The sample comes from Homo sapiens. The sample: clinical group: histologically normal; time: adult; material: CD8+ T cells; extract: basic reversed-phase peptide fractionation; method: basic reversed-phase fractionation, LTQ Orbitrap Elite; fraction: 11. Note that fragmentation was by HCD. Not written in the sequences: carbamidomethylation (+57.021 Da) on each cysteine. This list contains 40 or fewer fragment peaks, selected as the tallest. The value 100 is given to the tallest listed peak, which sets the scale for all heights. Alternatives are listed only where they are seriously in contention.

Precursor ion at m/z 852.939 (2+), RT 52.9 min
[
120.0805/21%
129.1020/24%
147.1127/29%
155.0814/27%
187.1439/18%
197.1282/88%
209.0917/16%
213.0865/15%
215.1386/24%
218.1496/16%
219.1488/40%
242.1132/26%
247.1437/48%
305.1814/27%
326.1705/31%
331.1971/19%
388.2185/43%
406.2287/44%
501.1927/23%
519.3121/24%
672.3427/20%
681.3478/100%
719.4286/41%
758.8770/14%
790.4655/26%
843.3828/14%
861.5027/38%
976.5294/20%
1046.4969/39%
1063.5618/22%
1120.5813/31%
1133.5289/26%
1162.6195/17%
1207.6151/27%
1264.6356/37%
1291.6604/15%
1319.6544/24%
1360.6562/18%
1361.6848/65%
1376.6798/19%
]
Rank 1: LTEPGSGSDAASLLTSAK
Certainty: 0.99
Molecular formula: C71H121N19O29
Calculated monoisotopic mass: 1703.8578 Da
Share of listed intensity explained: 72%
Species: Homo sapiens
Neutral mass: 1703.863 Da
Peaks accounted for: 129.10 (y1-H2O), 147.11 (y1), 155.08 (internal PG), 187.14 (a2), 197.13 (b2-H2O), 215.14 (b2), 218.15 (y2), 242.11 (internal PGS), 305.18 (y3), 326.17 (b3-H2O), 388.22 (y4-H2O), 406.23 (y4), 501.19 (internal PGSGSD), 519.31 (y5), 672.34 (y15-H2O++), 681.35 (y15++), 719.43 (y7), 790.47 (y8), 861.50 (y9), 976.53 (y10), 1063.56 (y11), 1120.58 (y12), 1207.62 (y13), 1264.64 (y14), 1361.68 (y15)